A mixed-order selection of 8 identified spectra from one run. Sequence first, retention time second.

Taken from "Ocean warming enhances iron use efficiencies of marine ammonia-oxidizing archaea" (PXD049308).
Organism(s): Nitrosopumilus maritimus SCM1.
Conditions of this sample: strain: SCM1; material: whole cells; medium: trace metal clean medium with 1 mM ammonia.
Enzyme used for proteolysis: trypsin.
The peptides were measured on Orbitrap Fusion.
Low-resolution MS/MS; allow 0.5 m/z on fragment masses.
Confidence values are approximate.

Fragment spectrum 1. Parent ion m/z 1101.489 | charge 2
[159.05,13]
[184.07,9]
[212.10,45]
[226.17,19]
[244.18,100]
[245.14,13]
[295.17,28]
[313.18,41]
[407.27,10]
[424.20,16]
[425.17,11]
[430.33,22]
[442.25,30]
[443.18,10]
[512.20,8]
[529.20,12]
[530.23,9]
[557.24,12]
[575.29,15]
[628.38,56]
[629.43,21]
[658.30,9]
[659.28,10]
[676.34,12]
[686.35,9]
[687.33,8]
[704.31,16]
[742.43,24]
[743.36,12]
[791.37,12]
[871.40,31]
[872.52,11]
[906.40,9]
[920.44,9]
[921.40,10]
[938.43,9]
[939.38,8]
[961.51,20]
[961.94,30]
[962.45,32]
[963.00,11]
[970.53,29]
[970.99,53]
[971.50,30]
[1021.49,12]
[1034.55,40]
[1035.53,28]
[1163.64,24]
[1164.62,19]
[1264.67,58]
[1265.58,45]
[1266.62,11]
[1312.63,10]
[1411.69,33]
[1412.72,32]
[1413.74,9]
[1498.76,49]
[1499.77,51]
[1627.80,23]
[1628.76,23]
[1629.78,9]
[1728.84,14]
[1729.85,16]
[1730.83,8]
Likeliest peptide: FDPNTESFTEYENPTWPK, probability 0.99
Peak identities:
[159.05,13] [Imm-W]
[184.07,9] [none]
[212.10,45] [none]
[226.17,19] [y2-H2O]
[244.18,100] [y2]
[245.14,13] [none]
[295.17,28] [none]
[313.18,41] [none]
[407.27,10] [none]
[424.20,16] [none]
[425.17,11] [none]
[430.33,22] [y3]
[442.25,30] [none]
[443.18,10] [none]
[512.20,8] [none]
[529.20,12] [none]
[530.23,9] [none]
[557.24,12] [b5-H2O]
[575.29,15] [b5]
[628.38,56] [y5]
[629.43,21] [y5 iso1]
[658.30,9] [none]
[659.28,10] [none]
[676.34,12] [a6]
[686.35,9] [b6-H2O]
[687.33,8] [none]
[704.31,16] [b6]
[742.43,24] [y6]
[743.36,12] [y6 iso1]
[791.37,12] [b7]
[871.40,31] [y7]
[872.52,11] [y7 iso1]
[906.40,9] [none]
[920.44,9] [b8-H2O]
[921.40,10] [b8-NH3]
[938.43,9] [b8]
[939.38,8] [none]
[961.51,20] [y16-H2O 2+]
[961.94,30] [none]
[962.45,32] [none]
[963.00,11] [none]
[970.53,29] [y16 2+]
[970.99,53] [none]
[971.50,30] [none]
[1021.49,12] [b9-H2O]
[1034.55,40] [y8]
[1035.53,28] [y8 iso1]
[1163.64,24] [y9]
[1164.62,19] [y9 iso1]
[1264.67,58] [y10]
[1265.58,45] [y10 iso1]
[1266.62,11] [none]
[1312.63,10] [none]
[1411.69,33] [y11]
[1412.72,32] [y11 iso1]
[1413.74,9] [none]
[1498.76,49] [y12]
[1499.77,51] [y12 iso1]
[1627.80,23] [y13]
[1628.76,23] [y13 iso1]
[1629.78,9] [none]
[1728.84,14] [y14]
[1729.85,16] [y14 iso1]
[1730.83,8] [none]
Eluted at 34.8 min

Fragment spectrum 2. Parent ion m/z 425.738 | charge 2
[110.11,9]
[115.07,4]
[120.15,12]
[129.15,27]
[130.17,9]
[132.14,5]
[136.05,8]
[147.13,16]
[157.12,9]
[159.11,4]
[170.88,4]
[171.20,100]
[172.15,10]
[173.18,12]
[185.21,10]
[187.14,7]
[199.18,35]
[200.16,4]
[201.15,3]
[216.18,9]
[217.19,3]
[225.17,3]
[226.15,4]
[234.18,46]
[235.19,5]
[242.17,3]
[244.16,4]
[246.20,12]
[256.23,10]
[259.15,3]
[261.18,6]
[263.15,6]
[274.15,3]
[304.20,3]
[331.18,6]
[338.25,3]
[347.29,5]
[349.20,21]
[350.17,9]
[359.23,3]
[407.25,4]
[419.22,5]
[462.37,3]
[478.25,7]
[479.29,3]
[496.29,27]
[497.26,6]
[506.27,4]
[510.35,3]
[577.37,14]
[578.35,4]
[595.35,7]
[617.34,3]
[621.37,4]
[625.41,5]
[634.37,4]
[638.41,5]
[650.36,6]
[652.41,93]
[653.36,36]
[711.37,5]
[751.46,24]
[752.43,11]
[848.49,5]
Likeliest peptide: VVGVFDSK, probability 0.99
Peak identities:
[110.11,9] [none]
[115.07,4] [none]
[120.15,12] [Imm-F]
[129.15,27] [y1-H2O]
[130.17,9] [none]
[132.14,5] [none]
[136.05,8] [none]
[147.13,16] [y1]
[157.12,9] [none]
[159.11,4] [none]
[170.88,4] [none]
[171.20,100] [a2]
[172.15,10] [none]
[173.18,12] [none]
[185.21,10] [none]
[187.14,7] [none]
[199.18,35] [b2]
[200.16,4] [none]
[201.15,3] [none]
[216.18,9] [y2-H2O]
[217.19,3] [none]
[225.17,3] [none]
[226.15,4] [none]
[234.18,46] [y2]
[235.19,5] [none]
[242.17,3] [none]
[244.16,4] [none]
[246.20,12] [none]
[256.23,10] [b3]
[259.15,3] [none]
[261.18,6] [none]
[263.15,6] [none]
[274.15,3] [none]
[304.20,3] [none]
[331.18,6] [y3-H2O]
[338.25,3] [none]
[347.29,5] [none]
[349.20,21] [y3]
[350.17,9] [none]
[359.23,3] [none]
[407.25,4] [none]
[419.22,5] [none]
[462.37,3] [none]
[478.25,7] [y4-H2O]
[479.29,3] [none]
[496.29,27] [y4]
[497.26,6] [y4 iso1]
[506.27,4] [none]
[510.35,3] [none]
[577.37,14] [y5-H2O]
[578.35,4] [none]
[595.35,7] [y5]
[617.34,3] [b6]
[621.37,4] [none]
[625.41,5] [none]
[634.37,4] [y6-H2O]
[638.41,5] [none]
[650.36,6] [none]
[652.41,93] [y6]
[653.36,36] [y6 iso1]
[711.37,5] [none]
[751.46,24] [y7]
[752.43,11] [y7 iso1]
[848.49,5] [none]
Eluted at 13.6 min

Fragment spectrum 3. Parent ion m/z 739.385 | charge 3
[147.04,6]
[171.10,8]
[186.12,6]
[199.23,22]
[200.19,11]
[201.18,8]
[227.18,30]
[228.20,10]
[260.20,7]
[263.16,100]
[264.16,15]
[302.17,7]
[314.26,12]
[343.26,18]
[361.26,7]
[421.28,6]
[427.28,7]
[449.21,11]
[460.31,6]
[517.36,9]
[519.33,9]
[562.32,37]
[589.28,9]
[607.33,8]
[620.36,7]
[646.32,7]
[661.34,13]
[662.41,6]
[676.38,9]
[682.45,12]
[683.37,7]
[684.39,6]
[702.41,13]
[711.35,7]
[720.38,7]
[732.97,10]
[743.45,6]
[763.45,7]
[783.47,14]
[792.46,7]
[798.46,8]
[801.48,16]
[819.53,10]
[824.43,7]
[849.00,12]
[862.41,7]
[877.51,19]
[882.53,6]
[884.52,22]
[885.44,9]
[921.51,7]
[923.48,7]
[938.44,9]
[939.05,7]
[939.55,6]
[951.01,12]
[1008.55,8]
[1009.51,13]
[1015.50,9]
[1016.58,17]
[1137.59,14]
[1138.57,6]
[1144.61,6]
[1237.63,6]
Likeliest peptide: ILIPTTFGTGAEMTTYC[Carbamidomethyl]VLK, probability 0.99
Peak identities:
[147.04,6] [y1]
[171.10,8] [none]
[186.12,6] [none]
[199.23,22] [a2]
[200.19,11] [none]
[201.18,8] [none]
[227.18,30] [b2]
[228.20,10] [none]
[260.20,7] [none]
[263.16,100] [none]
[264.16,15] [none]
[302.17,7] [none]
[314.26,12] [none]
[343.26,18] [none]
[361.26,7] [none]
[421.28,6] [none]
[427.28,7] [none]
[449.21,11] [none]
[460.31,6] [none]
[517.36,9] [none]
[519.33,9] [y4]
[562.32,37] [none]
[589.28,9] [none]
[607.33,8] [none]
[620.36,7] [none]
[646.32,7] [none]
[661.34,13] [none]
[662.41,6] [none]
[676.38,9] [none]
[682.45,12] [y5]
[683.37,7] [y5 iso1]
[684.39,6] [none]
[702.41,13] [none]
[711.35,7] [none]
[720.38,7] [none]
[732.97,10] [none]
[743.45,6] [none]
[763.45,7] [none]
[783.47,14] [y6]
[792.46,7] [none]
[798.46,8] [none]
[801.48,16] [none]
[819.53,10] [none]
[824.43,7] [none]
[849.00,12] [none]
[862.41,7] [none]
[877.51,19] [none]
[882.53,6] [none]
[884.52,22] [y7]
[885.44,9] [y7 iso1]
[921.51,7] [none]
[923.48,7] [none]
[938.44,9] [none]
[939.05,7] [y17 2+]
[939.55,6] [none]
[951.01,12] [none]
[1008.55,8] [none]
[1009.51,13] [none]
[1015.50,9] [y8]
[1016.58,17] [none]
[1137.59,14] [none]
[1138.57,6] [none]
[1144.61,6] [y9]
[1237.63,6] [none]
Eluted at 47.7 min

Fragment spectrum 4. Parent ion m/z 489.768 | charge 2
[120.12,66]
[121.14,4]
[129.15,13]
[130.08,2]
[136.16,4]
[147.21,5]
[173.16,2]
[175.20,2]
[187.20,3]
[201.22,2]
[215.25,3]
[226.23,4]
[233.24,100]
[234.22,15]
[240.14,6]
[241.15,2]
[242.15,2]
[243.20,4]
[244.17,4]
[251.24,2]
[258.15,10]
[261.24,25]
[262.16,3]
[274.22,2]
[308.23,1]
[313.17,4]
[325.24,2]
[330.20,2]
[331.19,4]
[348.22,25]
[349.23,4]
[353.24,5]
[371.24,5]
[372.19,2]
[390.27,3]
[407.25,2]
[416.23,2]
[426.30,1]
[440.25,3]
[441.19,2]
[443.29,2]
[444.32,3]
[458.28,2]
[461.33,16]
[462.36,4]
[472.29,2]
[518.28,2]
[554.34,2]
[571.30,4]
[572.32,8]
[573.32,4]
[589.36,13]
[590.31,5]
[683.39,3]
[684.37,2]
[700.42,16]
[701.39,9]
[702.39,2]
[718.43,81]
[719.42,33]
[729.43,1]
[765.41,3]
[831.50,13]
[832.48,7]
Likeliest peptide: FIEQISNK, probability 0.99
Peak identities:
[120.12,66] [none]
[121.14,4] [none]
[129.15,13] [y1-H2O]
[130.08,2] [none]
[136.16,4] [none]
[147.21,5] [y1]
[173.16,2] [none]
[175.20,2] [none]
[187.20,3] [none]
[201.22,2] [none]
[215.25,3] [none]
[226.23,4] [none]
[233.24,100] [a2]
[234.22,15] [none]
[240.14,6] [none]
[241.15,2] [none]
[242.15,2] [none]
[243.20,4] [none]
[244.17,4] [none]
[251.24,2] [none]
[258.15,10] [none]
[261.24,25] [y2 or b2]
[262.16,3] [none]
[274.22,2] [none]
[308.23,1] [none]
[313.17,4] [none]
[325.24,2] [none]
[330.20,2] [y3-H2O]
[331.19,4] [y3-NH3]
[348.22,25] [y3]
[349.23,4] [none]
[353.24,5] [none]
[371.24,5] [none]
[372.19,2] [none]
[390.27,3] [b3]
[407.25,2] [none]
[416.23,2] [none]
[426.30,1] [none]
[440.25,3] [none]
[441.19,2] [none]
[443.29,2] [y4-H2O]
[444.32,3] [y4-NH3]
[458.28,2] [none]
[461.33,16] [y4]
[462.36,4] [y4 iso1]
[472.29,2] [none]
[518.28,2] [b4]
[554.34,2] [none]
[571.30,4] [y5-H2O]
[572.32,8] [y5-NH3]
[573.32,4] [y5-NH3 iso1]
[589.36,13] [y5]
[590.31,5] [y5 iso1]
[683.39,3] [none]
[684.37,2] [none]
[700.42,16] [b6-H2O or y6-H2O]
[701.39,9] [none]
[702.39,2] [none]
[718.43,81] [y6]
[719.42,33] [y6 iso1]
[729.43,1] [none]
[765.41,3] [none]
[831.50,13] [y7]
[832.48,7] [b7]
Eluted at 11.0 min

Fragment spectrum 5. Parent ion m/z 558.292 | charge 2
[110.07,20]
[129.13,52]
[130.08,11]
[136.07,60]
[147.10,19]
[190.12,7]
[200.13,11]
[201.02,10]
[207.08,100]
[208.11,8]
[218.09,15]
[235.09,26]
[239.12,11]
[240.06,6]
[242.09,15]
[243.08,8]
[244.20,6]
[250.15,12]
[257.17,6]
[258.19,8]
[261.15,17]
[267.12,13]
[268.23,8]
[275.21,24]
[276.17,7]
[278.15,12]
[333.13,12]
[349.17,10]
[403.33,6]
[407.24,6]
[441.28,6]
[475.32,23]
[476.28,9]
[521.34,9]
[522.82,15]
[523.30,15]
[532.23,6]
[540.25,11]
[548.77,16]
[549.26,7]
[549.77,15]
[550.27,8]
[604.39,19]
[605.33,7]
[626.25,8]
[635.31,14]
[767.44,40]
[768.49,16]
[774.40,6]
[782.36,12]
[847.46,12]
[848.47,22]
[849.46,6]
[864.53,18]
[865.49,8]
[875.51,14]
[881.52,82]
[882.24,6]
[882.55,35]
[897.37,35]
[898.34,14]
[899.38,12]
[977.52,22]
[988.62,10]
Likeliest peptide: AYNYESLKK, probability 0.99
Peak identities:
[110.07,20] [none]
[129.13,52] [y1-H2O]
[130.08,11] [none]
[136.07,60] [Imm-Y]
[147.10,19] [y1]
[190.12,7] [none]
[200.13,11] [none]
[201.02,10] [none]
[207.08,100] [a2]
[208.11,8] [none]
[218.09,15] [none]
[235.09,26] [b2]
[239.12,11] [none]
[240.06,6] [none]
[242.09,15] [none]
[243.08,8] [none]
[244.20,6] [none]
[250.15,12] [none]
[257.17,6] [y2-H2O]
[258.19,8] [y2-NH3]
[261.15,17] [none]
[267.12,13] [none]
[268.23,8] [none]
[275.21,24] [y2]
[276.17,7] [none]
[278.15,12] [none]
[333.13,12] [none]
[349.17,10] [b3]
[403.33,6] [none]
[407.24,6] [none]
[441.28,6] [y7 2+]
[475.32,23] [y4]
[476.28,9] [y4 iso1]
[521.34,9] [none]
[522.82,15] [y8 2+]
[523.30,15] [none]
[532.23,6] [none]
[540.25,11] [none]
[548.77,16] [none]
[549.26,7] [precursor-H2O 2+]
[549.77,15] [none]
[550.27,8] [none]
[604.39,19] [y5]
[605.33,7] [y5 iso1]
[626.25,8] [none]
[635.31,14] [none]
[767.44,40] [y6]
[768.49,16] [y6 iso1]
[774.40,6] [none]
[782.36,12] [none]
[847.46,12] [none]
[848.47,22] [none]
[849.46,6] [none]
[864.53,18] [none]
[865.49,8] [none]
[875.51,14] [none]
[881.52,82] [y7]
[882.24,6] [none]
[882.55,35] [none]
[897.37,35] [none]
[898.34,14] [none]
[899.38,12] [none]
[977.52,22] [none]
[988.62,10] [none]
Eluted at 8.3 min

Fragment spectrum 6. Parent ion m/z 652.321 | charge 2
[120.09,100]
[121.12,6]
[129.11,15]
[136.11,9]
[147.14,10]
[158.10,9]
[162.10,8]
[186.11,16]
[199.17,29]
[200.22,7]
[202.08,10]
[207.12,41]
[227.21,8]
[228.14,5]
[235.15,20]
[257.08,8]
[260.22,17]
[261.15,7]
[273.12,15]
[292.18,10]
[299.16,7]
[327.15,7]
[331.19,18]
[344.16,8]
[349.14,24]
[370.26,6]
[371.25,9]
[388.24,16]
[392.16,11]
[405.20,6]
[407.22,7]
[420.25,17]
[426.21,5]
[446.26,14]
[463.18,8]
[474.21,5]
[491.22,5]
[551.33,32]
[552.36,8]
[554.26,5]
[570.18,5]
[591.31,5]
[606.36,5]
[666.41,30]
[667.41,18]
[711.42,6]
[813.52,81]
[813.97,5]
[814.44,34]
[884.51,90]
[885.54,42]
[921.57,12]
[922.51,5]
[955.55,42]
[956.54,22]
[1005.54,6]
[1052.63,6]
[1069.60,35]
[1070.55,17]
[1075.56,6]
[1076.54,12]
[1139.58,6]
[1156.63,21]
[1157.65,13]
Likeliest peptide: FSNAAFDYQLK, probability 0.99
Peak identities:
[120.09,100] [none]
[121.12,6] [none]
[129.11,15] [y1-H2O]
[136.11,9] [Imm-Y]
[147.14,10] [y1]
[158.10,9] [none]
[162.10,8] [none]
[186.11,16] [none]
[199.17,29] [none]
[200.22,7] [none]
[202.08,10] [none]
[207.12,41] [a2]
[227.21,8] [none]
[228.14,5] [none]
[235.15,20] [b2]
[257.08,8] [none]
[260.22,17] [y2]
[261.15,7] [none]
[273.12,15] [none]
[292.18,10] [none]
[299.16,7] [none]
[327.15,7] [none]
[331.19,18] [b3-H2O]
[344.16,8] [none]
[349.14,24] [b3]
[370.26,6] [y3-H2O]
[371.25,9] [y3-NH3]
[388.24,16] [y3]
[392.16,11] [a4]
[405.20,6] [none]
[407.22,7] [y6 2+]
[420.25,17] [b4]
[426.21,5] [none]
[446.26,14] [none]
[463.18,8] [none]
[474.21,5] [b5-NH3]
[491.22,5] [b5]
[551.33,32] [y4]
[552.36,8] [y4 iso1]
[554.26,5] [none]
[570.18,5] [none]
[591.31,5] [none]
[606.36,5] [none]
[666.41,30] [y5]
[667.41,18] [none]
[711.42,6] [none]
[813.52,81] [y6]
[813.97,5] [none]
[814.44,34] [none]
[884.51,90] [y7]
[885.54,42] [y7 iso1]
[921.57,12] [none]
[922.51,5] [none]
[955.55,42] [y8]
[956.54,22] [y8 iso1]
[1005.54,6] [none]
[1052.63,6] [y9-NH3]
[1069.60,35] [y9]
[1070.55,17] [y9 iso1]
[1075.56,6] [none]
[1076.54,12] [none]
[1139.58,6] [none]
[1156.63,21] [y10]
[1157.65,13] [none]
Eluted at 26.5 min

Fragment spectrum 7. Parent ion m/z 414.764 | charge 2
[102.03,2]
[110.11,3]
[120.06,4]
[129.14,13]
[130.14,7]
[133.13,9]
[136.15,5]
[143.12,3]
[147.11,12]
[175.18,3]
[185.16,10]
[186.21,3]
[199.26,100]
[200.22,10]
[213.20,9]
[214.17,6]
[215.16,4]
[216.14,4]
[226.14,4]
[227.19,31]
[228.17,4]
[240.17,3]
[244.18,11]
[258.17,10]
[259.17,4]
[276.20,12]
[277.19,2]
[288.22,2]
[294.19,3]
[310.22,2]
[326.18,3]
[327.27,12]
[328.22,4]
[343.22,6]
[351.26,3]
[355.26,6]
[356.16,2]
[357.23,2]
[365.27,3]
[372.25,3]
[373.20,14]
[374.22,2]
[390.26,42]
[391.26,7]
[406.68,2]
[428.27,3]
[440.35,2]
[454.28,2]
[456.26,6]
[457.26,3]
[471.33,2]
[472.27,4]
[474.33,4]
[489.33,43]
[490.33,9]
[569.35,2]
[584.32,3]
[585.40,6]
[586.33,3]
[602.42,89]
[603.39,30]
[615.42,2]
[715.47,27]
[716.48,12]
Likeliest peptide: LLIVNEK, probability 0.99
Peak identities:
[102.03,2] [none]
[110.11,3] [none]
[120.06,4] [none]
[129.14,13] [y1-H2O]
[130.14,7] [none]
[133.13,9] [none]
[136.15,5] [none]
[143.12,3] [none]
[147.11,12] [y1]
[175.18,3] [none]
[185.16,10] [none]
[186.21,3] [none]
[199.26,100] [a2]
[200.22,10] [none]
[213.20,9] [none]
[214.17,6] [none]
[215.16,4] [none]
[216.14,4] [none]
[226.14,4] [none]
[227.19,31] [b2]
[228.17,4] [none]
[240.17,3] [none]
[244.18,11] [none]
[258.17,10] [y2-H2O]
[259.17,4] [none]
[276.20,12] [y2]
[277.19,2] [none]
[288.22,2] [none]
[294.19,3] [none]
[310.22,2] [none]
[326.18,3] [none]
[327.27,12] [none]
[328.22,4] [none]
[343.22,6] [none]
[351.26,3] [none]
[355.26,6] [none]
[356.16,2] [none]
[357.23,2] [none]
[365.27,3] [none]
[372.25,3] [y3-H2O]
[373.20,14] [y3-NH3]
[374.22,2] [y3-NH3 iso1]
[390.26,42] [y3]
[391.26,7] [y3 iso1]
[406.68,2] [none]
[428.27,3] [none]
[440.35,2] [none]
[454.28,2] [none]
[456.26,6] [none]
[457.26,3] [none]
[471.33,2] [y4-H2O]
[472.27,4] [y4-NH3]
[474.33,4] [none]
[489.33,43] [y4]
[490.33,9] [y4 iso1]
[569.35,2] [none]
[584.32,3] [none]
[585.40,6] [y5-NH3]
[586.33,3] [y5-NH3 iso1]
[602.42,89] [y5]
[603.39,30] [y5 iso1]
[615.42,2] [none]
[715.47,27] [y6]
[716.48,12] [y6 iso1]
Eluted at 15.0 min

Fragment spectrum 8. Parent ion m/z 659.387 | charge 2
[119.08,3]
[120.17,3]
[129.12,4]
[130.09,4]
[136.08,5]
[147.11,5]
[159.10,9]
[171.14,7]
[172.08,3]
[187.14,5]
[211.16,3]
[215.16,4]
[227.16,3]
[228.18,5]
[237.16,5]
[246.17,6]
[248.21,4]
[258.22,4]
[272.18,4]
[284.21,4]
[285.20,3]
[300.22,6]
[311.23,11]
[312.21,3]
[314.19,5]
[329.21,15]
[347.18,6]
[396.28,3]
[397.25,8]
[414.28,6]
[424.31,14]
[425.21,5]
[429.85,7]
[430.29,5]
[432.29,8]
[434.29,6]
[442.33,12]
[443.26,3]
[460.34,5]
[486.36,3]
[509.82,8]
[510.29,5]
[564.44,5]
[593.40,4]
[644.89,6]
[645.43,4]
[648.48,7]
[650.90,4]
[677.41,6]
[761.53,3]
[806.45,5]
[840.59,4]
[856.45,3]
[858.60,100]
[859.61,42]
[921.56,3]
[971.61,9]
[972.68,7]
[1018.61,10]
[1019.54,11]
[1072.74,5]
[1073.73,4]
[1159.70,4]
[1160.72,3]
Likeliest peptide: TGSTLPITLSVTK, probability 0.99
Peak identities:
[119.08,3] [none]
[120.17,3] [none]
[129.12,4] [y1-H2O]
[130.09,4] [none]
[136.08,5] [none]
[147.11,5] [y1]
[159.10,9] [b2]
[171.14,7] [none]
[172.08,3] [none]
[187.14,5] [none]
[211.16,3] [none]
[215.16,4] [none]
[227.16,3] [none]
[228.18,5] [b3-H2O]
[237.16,5] [none]
[246.17,6] [b3]
[248.21,4] [y2]
[258.22,4] [none]
[272.18,4] [none]
[284.21,4] [none]
[285.20,3] [none]
[300.22,6] [none]
[311.23,11] [none]
[312.21,3] [none]
[314.19,5] [none]
[329.21,15] [b4-H2O or y3-H2O]
[347.18,6] [none]
[396.28,3] [none]
[397.25,8] [none]
[414.28,6] [none]
[424.31,14] [none]
[425.21,5] [none]
[429.85,7] [y8 2+]
[430.29,5] [none]
[432.29,8] [a5]
[434.29,6] [y4]
[442.33,12] [b5-H2O]
[443.26,3] [none]
[460.34,5] [b5]
[486.36,3] [none]
[509.82,8] [none]
[510.29,5] [none]
[564.44,5] [none]
[593.40,4] [none]
[644.89,6] [none]
[645.43,4] [none]
[648.48,7] [y6]
[650.90,4] [none]
[677.41,6] [none]
[761.53,3] [y7]
[806.45,5] [none]
[840.59,4] [y8-H2O]
[856.45,3] [none]
[858.60,100] [y8]
[859.61,42] [y8 iso1]
[921.56,3] [none]
[971.61,9] [y9 or b10]
[972.68,7] [none]
[1018.61,10] [none]
[1019.54,11] [none]
[1072.74,5] [y10]
[1073.73,4] [y10 iso1]
[1159.70,4] [y11]
[1160.72,3] [y11 iso1]
Eluted at 28.7 min